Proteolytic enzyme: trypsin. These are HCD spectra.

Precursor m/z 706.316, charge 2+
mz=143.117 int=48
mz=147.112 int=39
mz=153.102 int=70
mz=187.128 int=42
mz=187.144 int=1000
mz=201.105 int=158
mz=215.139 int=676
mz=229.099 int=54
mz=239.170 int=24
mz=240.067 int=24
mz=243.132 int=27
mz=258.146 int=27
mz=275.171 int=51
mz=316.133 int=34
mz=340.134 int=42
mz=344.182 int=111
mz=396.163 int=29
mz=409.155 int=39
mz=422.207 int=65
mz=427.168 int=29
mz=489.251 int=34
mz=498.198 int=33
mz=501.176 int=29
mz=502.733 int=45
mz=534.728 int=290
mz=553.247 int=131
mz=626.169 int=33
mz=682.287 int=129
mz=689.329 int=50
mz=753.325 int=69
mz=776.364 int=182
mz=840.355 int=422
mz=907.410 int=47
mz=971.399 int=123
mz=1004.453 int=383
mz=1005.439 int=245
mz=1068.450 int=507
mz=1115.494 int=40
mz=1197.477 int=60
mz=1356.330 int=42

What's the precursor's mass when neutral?
Using (m/z − 1.00728) × 2, the mass is 1410.617 Da.

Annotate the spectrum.
y1 +K = 147.112, y2 +Q = 275.171, y3 +M(ox) = 422.207, y4 +M = 553.247, y5 +E = 682.287, y6 +A = 753.325, y7 +S = 840.355, y8 +M = 971.399, y9 +P = 1068.450, y9²⁺ = 534.728, y10 +E = 1197.477, b2 +TL = 215.139, b3 +E = 344.182, y2-NH3 = 258.146, y4-CH4SO = 489.251, y6-CH4SO = 689.329, y7-CH4SO = 776.364, y9-CH4SO = 1004.453, y9-CH4SO²⁺ = 502.733, a2 = 187.144, int. PM-CO = 201.105, int. PM = 229.099, int. LE = 243.132, int. PMS = 316.133

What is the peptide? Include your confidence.
  TLEPMSAEMM(ox)QK - 95%

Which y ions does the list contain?
y1, y2, y3, y4, y5, y6, y7, y8, y9 and y10.

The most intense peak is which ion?
m/z 187.144 is a2: the first 2 residues (TL), charge 1+, minus CO.

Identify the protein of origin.
Uncharacterized protein (Bd2456, Q6MKE2, Bdellovibrio bacteriovorus), residues 304 to 315.

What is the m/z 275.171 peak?
The peak at m/z 275.171 is assigned to y2, which represents the last 2 residues (QK), charge 1+.